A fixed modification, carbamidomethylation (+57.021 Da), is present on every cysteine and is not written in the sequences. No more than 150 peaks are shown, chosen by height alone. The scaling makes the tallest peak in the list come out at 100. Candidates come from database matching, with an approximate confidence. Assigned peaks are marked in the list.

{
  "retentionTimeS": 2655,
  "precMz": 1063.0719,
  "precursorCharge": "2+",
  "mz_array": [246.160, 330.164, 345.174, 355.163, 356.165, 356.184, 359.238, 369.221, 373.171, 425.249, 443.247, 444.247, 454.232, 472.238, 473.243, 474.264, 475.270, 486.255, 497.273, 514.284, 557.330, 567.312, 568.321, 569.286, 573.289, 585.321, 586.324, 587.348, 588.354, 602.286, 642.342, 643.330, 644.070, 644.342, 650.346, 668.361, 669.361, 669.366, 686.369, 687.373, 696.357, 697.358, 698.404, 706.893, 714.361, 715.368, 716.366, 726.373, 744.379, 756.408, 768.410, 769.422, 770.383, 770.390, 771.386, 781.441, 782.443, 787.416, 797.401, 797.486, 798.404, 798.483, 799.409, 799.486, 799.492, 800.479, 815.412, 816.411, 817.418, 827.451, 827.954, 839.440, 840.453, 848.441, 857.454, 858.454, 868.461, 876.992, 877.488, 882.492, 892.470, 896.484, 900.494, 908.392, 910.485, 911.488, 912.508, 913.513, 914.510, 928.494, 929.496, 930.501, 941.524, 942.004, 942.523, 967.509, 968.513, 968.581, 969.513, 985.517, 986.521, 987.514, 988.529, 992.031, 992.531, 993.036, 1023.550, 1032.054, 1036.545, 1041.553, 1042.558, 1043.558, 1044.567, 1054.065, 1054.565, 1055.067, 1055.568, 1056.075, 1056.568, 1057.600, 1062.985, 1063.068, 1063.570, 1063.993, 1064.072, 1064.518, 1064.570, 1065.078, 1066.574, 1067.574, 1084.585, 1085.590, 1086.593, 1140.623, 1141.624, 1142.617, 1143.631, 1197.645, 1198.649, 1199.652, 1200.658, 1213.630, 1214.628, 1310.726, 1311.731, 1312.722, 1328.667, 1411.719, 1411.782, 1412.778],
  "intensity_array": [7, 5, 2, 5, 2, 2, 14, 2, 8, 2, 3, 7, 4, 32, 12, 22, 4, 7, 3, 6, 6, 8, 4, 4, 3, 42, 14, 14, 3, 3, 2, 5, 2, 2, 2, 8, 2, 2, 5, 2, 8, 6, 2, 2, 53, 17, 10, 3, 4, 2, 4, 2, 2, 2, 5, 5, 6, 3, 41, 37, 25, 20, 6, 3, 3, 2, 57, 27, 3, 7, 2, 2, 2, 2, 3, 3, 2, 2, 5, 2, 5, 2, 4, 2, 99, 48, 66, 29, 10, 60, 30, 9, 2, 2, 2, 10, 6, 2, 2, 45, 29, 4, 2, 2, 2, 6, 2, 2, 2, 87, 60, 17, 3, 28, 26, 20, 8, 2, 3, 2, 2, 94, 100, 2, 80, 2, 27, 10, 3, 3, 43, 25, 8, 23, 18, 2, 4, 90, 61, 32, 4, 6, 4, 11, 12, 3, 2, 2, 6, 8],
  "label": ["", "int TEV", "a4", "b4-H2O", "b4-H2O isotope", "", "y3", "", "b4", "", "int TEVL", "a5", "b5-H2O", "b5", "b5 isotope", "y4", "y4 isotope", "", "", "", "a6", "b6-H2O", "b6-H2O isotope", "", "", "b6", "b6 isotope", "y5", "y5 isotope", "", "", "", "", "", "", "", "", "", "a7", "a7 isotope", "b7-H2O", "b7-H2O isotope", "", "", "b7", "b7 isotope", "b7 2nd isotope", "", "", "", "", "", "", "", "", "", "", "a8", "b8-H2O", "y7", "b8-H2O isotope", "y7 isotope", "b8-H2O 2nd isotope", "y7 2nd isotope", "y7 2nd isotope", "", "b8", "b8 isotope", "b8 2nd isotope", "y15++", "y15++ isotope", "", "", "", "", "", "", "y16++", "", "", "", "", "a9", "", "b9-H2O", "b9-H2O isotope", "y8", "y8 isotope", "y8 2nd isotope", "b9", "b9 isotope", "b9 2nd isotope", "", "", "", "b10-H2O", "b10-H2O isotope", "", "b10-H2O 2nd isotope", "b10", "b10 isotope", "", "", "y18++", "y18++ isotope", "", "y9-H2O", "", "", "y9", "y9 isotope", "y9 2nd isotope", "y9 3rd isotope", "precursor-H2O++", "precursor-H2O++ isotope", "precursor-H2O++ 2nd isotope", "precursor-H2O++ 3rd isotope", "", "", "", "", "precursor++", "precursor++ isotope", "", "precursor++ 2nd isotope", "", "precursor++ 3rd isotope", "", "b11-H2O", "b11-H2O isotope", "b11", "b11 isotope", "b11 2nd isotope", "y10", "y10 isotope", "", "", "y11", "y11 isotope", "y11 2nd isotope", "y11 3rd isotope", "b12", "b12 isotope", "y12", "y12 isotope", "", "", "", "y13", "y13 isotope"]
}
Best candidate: AATEVLETLGVEDPILDIAR [confident, 99%]
Mods: none
Elemental formula: C93H157N23O33
Calculated monoisotopic mass: 2124.1314 Da
Matched intensity: 91%
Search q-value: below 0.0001
Observed mass: 2124.129 Da

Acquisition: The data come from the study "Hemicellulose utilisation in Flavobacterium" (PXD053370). Organism: Flavobacterium sp. F52. The sample: strain: DSM2064 (UW101); material: whole cells; medium: minimal A medium with glucose. Digestion enzyme: trypsin. Instrument | Orbitrap Fusion.